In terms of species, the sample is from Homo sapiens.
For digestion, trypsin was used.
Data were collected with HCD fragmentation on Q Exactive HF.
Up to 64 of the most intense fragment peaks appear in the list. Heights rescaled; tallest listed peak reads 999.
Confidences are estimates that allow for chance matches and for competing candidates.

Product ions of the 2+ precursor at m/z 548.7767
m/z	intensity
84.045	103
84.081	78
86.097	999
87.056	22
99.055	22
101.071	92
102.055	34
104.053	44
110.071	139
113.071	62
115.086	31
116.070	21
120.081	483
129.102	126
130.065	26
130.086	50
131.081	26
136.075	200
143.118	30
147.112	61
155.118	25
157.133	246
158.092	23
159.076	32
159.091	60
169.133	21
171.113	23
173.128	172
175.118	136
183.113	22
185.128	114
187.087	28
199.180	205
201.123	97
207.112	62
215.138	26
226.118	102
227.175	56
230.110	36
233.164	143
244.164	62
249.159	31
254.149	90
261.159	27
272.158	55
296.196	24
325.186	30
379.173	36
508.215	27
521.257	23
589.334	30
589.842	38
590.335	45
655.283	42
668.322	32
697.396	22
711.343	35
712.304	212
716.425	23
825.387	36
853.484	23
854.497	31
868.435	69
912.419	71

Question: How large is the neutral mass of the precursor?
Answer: Computed: 1095.539 Da. Method: (m/z − 1.00728) × 2.

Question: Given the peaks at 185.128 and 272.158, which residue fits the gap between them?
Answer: Gap 87.030: serine (S), residue mass 87.032.

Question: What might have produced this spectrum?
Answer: ALSIGFETCR 99%

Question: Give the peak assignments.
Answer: immonium E-H2O at 84.045; immonium L/I at 86.097; immonium E at 102.055; immonium F at 120.081; int(IG-CO) at 143.118; a2+ at 157.133; y1-NH3+ at 158.092; int(IG) at 171.113; int(LS-CO) at 173.128; y1+ at 175.118; int(LS-H2O) at 183.113; b2+ at 185.128; int(LS) at 201.123; a3+ at 244.164; b3-H2O+ at 254.149; b3+ at 272.158; y3+ at 379.173; y4+ at 508.215; b6+ at 589.334; y5+ at 655.283; y6+ at 712.304; y7+ at 825.387; y8+ at 912.419

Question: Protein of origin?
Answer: CD44 antigen (CD44, P16070), residues 69 to 78.

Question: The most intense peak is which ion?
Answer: At m/z 86.097 the ion is immonium L/I, which denotes the immonium ion of leucine or isoleucine.